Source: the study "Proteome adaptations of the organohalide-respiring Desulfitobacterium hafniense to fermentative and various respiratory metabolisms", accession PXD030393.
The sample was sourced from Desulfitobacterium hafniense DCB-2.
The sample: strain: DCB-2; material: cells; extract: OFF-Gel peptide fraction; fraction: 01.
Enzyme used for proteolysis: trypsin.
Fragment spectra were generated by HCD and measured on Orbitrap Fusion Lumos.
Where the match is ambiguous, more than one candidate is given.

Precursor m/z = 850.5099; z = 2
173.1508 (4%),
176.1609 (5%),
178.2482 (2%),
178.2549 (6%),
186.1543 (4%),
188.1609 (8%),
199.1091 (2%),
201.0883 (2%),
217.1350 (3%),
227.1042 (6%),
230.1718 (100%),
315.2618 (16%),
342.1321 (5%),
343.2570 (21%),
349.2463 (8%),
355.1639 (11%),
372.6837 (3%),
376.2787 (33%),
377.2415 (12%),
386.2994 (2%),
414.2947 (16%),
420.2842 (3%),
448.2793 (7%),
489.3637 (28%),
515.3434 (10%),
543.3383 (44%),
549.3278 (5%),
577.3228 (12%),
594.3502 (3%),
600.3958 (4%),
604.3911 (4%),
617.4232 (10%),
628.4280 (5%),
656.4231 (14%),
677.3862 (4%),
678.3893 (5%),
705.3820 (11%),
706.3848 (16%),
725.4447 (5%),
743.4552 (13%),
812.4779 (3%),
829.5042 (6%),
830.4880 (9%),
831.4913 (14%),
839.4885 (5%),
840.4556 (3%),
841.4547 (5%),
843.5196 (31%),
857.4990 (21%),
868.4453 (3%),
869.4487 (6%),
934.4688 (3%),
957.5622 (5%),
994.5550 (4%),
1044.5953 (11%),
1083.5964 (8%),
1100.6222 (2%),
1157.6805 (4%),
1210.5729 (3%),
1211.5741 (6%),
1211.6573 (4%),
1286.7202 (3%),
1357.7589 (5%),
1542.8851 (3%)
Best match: (+229.16)-IAEISNPEQIK(+229.16) (99%)
Intensity explained: 70%
Bonds covered: 9 of 10
Protein: Beta sliding clamp (Dhaf_0002, B8FXW7)
Protein positions: 179-189
Organism: Desulfitobacterium hafniense
Neutral mass: 1699.005 Da
Fragment matches: int(PE-CO) = 199.1091 | int(AE) = 201.0883 | int(PE) = 227.1042 | whole tag = 230.1718 | a1+ = 315.2618 | b1+ = 343.2570 | int(PEQ) = 355.1639 | y1+ = 376.2787 | a2+ = 386.2994 | b2+ = 414.2947 | y2+ = 489.3637 | a3+ = 515.3434 | b3+ = 543.3383 | y3-NH3+ = 600.3958 | y3+ = 617.4232 | a4+ = 628.4280 | b4+ = 656.4231 | b5-H2O+ = 725.4447 | b5+ = 743.4552 | a6+ = 829.5042 | b6-H2O+ = 839.4885 | y5+ = 843.5196 | b6+ = 857.4990 | y6+ = 957.5622 | y7+ = 1044.5953 | b8+ = 1083.5964 | y8+ = 1157.6805 | b9+ = 1211.6573 | y9+ = 1286.7202 | y10+ = 1357.7589